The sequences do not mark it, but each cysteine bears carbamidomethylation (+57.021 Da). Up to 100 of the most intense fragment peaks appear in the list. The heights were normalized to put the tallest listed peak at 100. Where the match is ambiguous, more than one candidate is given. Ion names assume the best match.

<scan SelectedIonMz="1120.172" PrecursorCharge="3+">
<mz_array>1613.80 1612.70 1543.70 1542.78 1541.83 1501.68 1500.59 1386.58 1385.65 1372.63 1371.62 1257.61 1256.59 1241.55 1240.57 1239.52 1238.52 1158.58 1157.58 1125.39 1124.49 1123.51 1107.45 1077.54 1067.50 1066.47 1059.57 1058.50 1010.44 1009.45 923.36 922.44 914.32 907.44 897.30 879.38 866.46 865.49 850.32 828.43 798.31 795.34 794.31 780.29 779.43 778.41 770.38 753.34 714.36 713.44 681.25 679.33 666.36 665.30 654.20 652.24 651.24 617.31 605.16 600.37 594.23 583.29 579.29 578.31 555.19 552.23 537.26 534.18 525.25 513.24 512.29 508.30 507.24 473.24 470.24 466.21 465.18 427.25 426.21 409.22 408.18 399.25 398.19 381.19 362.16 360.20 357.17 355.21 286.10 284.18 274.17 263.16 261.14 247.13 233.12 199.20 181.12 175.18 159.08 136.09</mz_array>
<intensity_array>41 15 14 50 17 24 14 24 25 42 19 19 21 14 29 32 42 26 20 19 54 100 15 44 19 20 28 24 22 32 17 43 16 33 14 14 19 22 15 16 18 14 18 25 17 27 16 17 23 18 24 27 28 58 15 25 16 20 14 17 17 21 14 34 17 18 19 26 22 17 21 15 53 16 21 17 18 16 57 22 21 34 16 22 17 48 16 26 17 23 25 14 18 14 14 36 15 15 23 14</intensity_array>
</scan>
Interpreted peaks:
175.18 y1 +R
360.20 y3 +GQ
507.24 y4 +F
578.31 y5 +A
665.30 y6 +S
778.41 y7 +L
865.49 y8 +S
922.44 y9 +G
1009.45 y10 +S
1066.47 y11 +G
1123.51 y12 +G
1238.52 y13 +D
1385.65 y14 +F
651.24 b5
798.31 b6 +F
897.30 b7 +V
286.10 y2-17
1612.70 y16-17
780.29 b6-18
879.38 b7-18
1077.54 b9-18
1500.59 y15 or b27^2+
136.09 immonium Y
159.08 immonium W
508.30 y4 isotope
579.29 y5 isotope
666.36 y6 isotope
779.43 y7 isotope
923.36 y9 isotope
1010.44 y10 isotope
1124.49 y12 isotope
1239.52 y13 isotope
1386.58 y14 isotope
Interpretation: VSWYDFVPTLNPYM[Oxidation]EDFDGGSGSLSAFGQR
Est. probability: 99%
PTMs: oxidation on M14
Theoretical neutral mass: 3357.4925 Da
Intensity explained: 40%
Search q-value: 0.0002
From protein: Carbohydrate-selective porin OprB (Tery_1234, Q116J0)
Stretches of unproven order: V1-D5, P8-D16, G28-Q29

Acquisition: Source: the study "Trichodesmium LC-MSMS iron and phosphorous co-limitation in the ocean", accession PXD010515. The sample was sourced from Trichodesmium erythraeum IMS101. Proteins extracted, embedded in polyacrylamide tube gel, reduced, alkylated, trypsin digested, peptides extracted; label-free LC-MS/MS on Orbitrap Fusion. The protein sample was treated with trypsin for digestion. Run on Orbitrap Fusion. Fragment masses are of low resolution, good to about 0.5 m/z.